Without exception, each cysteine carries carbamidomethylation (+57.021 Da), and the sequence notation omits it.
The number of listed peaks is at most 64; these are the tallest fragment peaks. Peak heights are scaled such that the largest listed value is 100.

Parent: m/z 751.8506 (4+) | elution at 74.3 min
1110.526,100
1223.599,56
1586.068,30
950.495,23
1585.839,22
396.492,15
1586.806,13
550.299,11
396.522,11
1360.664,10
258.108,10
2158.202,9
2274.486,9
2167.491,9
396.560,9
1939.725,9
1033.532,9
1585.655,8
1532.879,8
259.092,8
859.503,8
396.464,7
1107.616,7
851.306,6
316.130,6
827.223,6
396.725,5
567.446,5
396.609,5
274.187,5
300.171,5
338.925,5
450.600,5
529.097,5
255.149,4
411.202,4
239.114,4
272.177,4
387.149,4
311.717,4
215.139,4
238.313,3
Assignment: AGEEWLITHEDAEYHICSALEEFVR (probable)
Formula: C133H194N34O44S
Monoisotopic mass: 3003.3709 Da
Matched intensity: 51%
Observed mass: 3003.373 Da
Residues the ladder does not order: A1-E3, W5-Y14, S18-E21, E22-F23, V24-R25
Identified fragments: 1110.526 = y9 | 1223.599 = y10 | 950.495 = y8 | 550.299 = y4 | 1360.664 = y11 | 258.108 = b3 | 259.092 = internal EE | 316.130 = internal EW | 274.187 = y2 | 300.171 = internal WL | 239.114 = internal TH | 272.177 = internal WL-CO | 387.149 = b4 | 215.139 = internal IT

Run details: The sample was sourced from Schistosoma mansoni. Experimental condition: material: esophageal fragment; time: adult, 45 days after mouse infection. The peptides result from digestion with trypsin.